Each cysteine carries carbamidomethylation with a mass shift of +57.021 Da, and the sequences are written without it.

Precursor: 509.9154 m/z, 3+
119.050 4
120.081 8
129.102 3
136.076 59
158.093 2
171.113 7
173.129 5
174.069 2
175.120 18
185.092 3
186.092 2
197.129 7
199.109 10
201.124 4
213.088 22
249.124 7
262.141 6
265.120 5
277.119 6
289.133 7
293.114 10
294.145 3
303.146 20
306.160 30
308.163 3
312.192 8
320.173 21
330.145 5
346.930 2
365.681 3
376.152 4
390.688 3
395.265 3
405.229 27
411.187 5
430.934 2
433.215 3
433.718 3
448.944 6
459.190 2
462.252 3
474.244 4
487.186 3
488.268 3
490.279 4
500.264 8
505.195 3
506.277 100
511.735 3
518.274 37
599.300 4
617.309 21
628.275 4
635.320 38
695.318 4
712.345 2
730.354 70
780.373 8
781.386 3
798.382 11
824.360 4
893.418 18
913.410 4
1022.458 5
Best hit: YRPTPDYETVMR (very high, 99%)
Mods: none; Calculated mass: 1526.7188 Da; Protein match: Tyrosine-protein phosphatase non-receptor type 14 (PTPN14, Q15678); Residues: 439-450; Species: Homo sapiens; Measured neutral mass: 1526.724 Da; Order not shown by the fragments: Y1-R2, P3-T4
Annotated peaks:
- imm Y, 136.076
- y1-NH3, 158.093
- internal PT-CO, 171.113
- internal TV-CO, 173.129
- y1, 175.120
- internal PD-CO, 185.092
- internal PT, 199.109
- internal TV, 201.124
- internal PD, 213.088
- internal YE-CO, 265.120
- y2-NH3, 289.133
- internal YE, 293.114
- b2-NH3, 303.146
- y2, 306.160
- b2, 320.173
- b6^2, 365.681
- internal PDY, 376.152
- y6-H2O^2, 390.688
- y3, 405.229
- internal PTPD, 411.187
- y4-H2O, 488.268
- a4, 490.279
- b4-H2O, 500.264
- internal PDYE, 505.195
- y4, 506.277
- b8^2, 511.735
- b4, 518.274
- y5-H2O, 617.309
- y5, 635.320
- b6-H2O, 712.345
- b6, 730.354
- y6-H2O, 780.373
- y6, 798.382
- b7, 893.418
- y7, 913.410
- b8, 1022.458

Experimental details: Material from Homo sapiens was analysed. Ions fragmented via HCD.